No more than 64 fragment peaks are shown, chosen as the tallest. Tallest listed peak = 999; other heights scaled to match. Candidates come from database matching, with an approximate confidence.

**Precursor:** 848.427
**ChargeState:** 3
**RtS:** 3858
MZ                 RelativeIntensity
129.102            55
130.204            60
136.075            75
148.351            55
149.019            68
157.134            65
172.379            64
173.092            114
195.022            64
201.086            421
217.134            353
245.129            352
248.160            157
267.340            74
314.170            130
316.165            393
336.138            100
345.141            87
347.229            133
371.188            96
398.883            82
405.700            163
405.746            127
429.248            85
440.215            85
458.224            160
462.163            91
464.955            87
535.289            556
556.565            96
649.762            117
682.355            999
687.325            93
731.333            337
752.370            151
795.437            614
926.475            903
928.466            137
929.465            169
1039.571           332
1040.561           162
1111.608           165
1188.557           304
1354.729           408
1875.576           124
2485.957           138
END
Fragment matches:
248.160	y2 +TK
347.229	y3 +V
535.289	y5 +GM
682.355	y6 +F
795.437	y7 +L
926.475	y8 +M
1039.571	y9 +I
1354.729	y12 +PFA
201.086	b2 +AE
314.170	b3 +L
371.188	b4 +G
458.224	b5 +S
1188.557	b11
129.102	y1-H2O
440.215	b5-H2O
173.092	a2
217.134	int(PF-CO)
245.129	int(PF)
316.165	int(PFA)
336.138	int(FGM)
429.248	int(PFAI)
731.333	int(PLYNNE)
136.075	immonium Y
Peptide call: AELGSPLYNNEPFAIMLFGMVTK with an M+1 precursor
Confidence: high, 90%
Modified residues: none; Chemical formula: C117H180N26O33S2; Monoisotopic mass: 2541.2648 Da; Explained intensity: 75%; Bond coverage: 12 of 22; Source protein: Striatin-interacting protein 1 (STRIP1, Q5VSL9); Species: Homo sapiens; Neutral mass: 2542.259 Da (M+1 peak); Stretches of unproven order: A1-E2, P6-E11, P12-A14, G19-M20, T22-K23

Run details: Sample organism: Homo sapiens. Proteins were subjected to digestion with trypsin. Which fragmentation method? HCD.